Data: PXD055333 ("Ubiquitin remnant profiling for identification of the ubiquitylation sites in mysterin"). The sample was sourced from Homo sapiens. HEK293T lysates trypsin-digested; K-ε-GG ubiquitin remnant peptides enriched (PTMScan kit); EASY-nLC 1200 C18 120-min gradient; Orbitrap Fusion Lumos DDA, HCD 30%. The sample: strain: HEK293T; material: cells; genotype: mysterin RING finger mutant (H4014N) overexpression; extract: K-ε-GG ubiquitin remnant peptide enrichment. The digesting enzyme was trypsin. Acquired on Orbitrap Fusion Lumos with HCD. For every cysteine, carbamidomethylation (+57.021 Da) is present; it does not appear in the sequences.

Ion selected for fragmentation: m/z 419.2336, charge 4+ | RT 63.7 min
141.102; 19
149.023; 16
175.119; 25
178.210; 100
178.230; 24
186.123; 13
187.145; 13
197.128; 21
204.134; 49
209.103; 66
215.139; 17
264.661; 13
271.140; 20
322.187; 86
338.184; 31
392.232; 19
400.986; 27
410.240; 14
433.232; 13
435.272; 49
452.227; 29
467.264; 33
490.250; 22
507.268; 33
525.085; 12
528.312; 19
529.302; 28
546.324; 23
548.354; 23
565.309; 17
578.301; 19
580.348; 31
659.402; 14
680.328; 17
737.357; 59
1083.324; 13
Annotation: 175.119 (y1); 209.103 (b2); 322.187 (b3); 338.184 (y2); 435.272 (b4); 452.227 (y3); 490.250 (y7²⁺); 548.354 (b5); 565.309 (y4); 737.357 (y6)
Candidate sequences:
- AHLILFK(+114.04)GDLNYR | near certain
Mods: a diglycine remnant of ubiquitin on K7; Matched intensity: 40%; Bond coverage: 10 of 12; Source protein: Damage-control phosphatase ARMT1 (ARMT1, Q9H993); Precursor neutral mass: 1672.905 Da